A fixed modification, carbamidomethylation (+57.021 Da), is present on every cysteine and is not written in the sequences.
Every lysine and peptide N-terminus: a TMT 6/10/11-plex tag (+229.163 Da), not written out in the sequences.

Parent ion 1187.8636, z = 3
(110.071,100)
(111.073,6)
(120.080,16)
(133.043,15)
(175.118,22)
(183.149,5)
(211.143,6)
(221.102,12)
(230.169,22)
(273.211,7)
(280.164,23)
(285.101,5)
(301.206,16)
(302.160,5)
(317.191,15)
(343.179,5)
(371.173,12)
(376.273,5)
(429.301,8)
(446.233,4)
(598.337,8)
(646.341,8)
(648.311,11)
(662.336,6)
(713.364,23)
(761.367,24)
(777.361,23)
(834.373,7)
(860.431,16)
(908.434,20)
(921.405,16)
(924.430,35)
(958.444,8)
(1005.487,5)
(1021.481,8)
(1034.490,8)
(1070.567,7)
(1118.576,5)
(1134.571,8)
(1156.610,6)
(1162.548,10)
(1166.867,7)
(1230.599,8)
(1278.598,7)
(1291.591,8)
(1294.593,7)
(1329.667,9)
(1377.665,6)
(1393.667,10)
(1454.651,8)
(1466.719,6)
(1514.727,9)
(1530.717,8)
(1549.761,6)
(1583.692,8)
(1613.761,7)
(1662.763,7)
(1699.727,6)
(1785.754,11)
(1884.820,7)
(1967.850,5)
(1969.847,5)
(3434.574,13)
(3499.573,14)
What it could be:
1. AM(ox)VDDFPLCVHM(ox)VSDEYEQLSGEAMEAAR (high)
2. AMVDDFPLCVH(ox)M(ox)VSDEYEQLSGEAMEAAR (very low)
3. AMVDDFP(ox)LCVHM(ox)VSDEYEQLSGEAMEAAR (very low)
The site of the modification is ambiguous.
PTMs: oxidation on M2 and oxidation on M12
Chemical formula: C147[13C]4H234N37[15N]O53S4
Protein: 60S ribosomal protein L10 (NEMVEDRAFT_v1g178746, A7RJH6)
Measured neutral mass: 3560.569 Da
Fragment ions (first sequence): imm(H) (110.071) | imm(H) M+1 (111.073) | imm(F) (120.080) | imm(C(cam)) (133.043) | y1+ (175.118) | internal-PL-CO (183.149) | internal-PL (211.143) | intact tag (230.169) | a1+ (273.211) | internal-HM(ox) (285.101) | b1+ (301.206) | y3+ (317.191) | internal-PLC (371.173) | y4+ (446.233) | b4-CH4SO+ (598.337) | y6+ (648.311) | b4+ (662.336) | b5-CH4SO+ (713.364) | b5+ (777.361) | y8+ (834.373) | b6-CH4SO+ (860.431) | y9+ (921.405) | b6+ (924.430) | b7+ (1021.481) | y10+ (1034.490) | b8-CH4SO+ (1070.567) | b8+ (1134.571) | y11+ (1162.548) | b9-CH4SO+ (1230.599) | y12+ (1291.591) | b9+ (1294.593) | b10-CH4SO+ (1329.667) | b10+ (1393.667) | y13+ (1454.651) | b11-CH4SO+ (1466.719) | b11+ (1530.717) | y14+ (1583.692) | b12-CH4SO+ (1613.761) | y16+ (1785.754) | y17+ (1884.820) | y18-CH4SO+ (1967.850)

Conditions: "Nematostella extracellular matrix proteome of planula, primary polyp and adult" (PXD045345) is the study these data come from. The sample originates from Nematostella vectensis. Experimental condition: material: decellularized mesoglea (extracellular matrix). Proteins were proteolysed with trypsin. MS instrument: Q Exactive.